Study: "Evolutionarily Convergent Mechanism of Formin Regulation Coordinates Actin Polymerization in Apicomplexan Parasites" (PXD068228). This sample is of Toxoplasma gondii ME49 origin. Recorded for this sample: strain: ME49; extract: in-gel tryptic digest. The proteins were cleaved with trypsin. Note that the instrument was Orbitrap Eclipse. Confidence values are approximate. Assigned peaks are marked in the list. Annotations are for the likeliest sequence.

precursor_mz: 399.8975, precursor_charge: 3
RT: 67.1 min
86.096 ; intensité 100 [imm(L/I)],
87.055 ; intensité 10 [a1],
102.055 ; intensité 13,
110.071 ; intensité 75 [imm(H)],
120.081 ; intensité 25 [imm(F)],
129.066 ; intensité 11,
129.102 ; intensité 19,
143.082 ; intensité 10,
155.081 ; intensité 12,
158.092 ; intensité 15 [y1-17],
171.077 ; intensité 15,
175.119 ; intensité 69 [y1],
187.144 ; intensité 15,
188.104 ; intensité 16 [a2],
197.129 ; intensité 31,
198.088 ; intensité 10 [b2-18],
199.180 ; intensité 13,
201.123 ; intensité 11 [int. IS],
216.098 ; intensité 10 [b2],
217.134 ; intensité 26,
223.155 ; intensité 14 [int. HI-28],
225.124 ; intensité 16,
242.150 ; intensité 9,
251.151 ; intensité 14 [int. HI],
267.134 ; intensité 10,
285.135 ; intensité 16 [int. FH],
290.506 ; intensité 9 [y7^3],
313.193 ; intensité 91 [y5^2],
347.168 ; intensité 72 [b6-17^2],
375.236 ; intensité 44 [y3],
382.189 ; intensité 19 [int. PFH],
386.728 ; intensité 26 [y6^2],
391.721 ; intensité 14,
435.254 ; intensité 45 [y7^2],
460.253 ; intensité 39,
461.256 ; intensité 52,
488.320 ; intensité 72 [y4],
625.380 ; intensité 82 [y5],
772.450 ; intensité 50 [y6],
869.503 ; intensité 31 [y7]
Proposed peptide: NTLPFHISIR [0.99]
Mods: none; Precursor mass error: +3.4 ppm; Share of listed intensity explained: 75%; Observed mass: 1196.671 Da